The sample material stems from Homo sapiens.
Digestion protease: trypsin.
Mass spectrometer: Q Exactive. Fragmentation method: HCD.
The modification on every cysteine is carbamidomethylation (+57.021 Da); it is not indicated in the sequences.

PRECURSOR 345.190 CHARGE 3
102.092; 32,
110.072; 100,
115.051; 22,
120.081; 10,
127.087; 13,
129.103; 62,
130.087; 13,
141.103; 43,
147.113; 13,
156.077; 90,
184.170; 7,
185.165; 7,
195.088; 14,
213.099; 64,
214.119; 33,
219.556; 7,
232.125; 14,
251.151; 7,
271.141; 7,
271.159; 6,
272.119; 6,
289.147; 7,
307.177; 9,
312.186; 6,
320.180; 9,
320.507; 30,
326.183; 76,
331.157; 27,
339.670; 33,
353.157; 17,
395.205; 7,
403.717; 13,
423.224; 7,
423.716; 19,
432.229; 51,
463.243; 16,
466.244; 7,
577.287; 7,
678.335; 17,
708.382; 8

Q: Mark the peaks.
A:
imm H	110.072
y1	156.077
y2-H2O	195.088
y2	213.099
y4²⁺	232.125
HI internal	251.151
y5²⁺	289.147
y3	326.183
y6-NH3²⁺	331.157
y6²⁺	339.670
TNH internal	353.157
y4	463.243
TNHI internal	466.244
y5	577.287
y6	678.335
b5	708.382

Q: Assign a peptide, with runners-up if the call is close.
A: LK[GG]TNHIGH (99%)

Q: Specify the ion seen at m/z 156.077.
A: Assignment for m/z 156.077: y1, i.e. the last residue (H), charge 1+.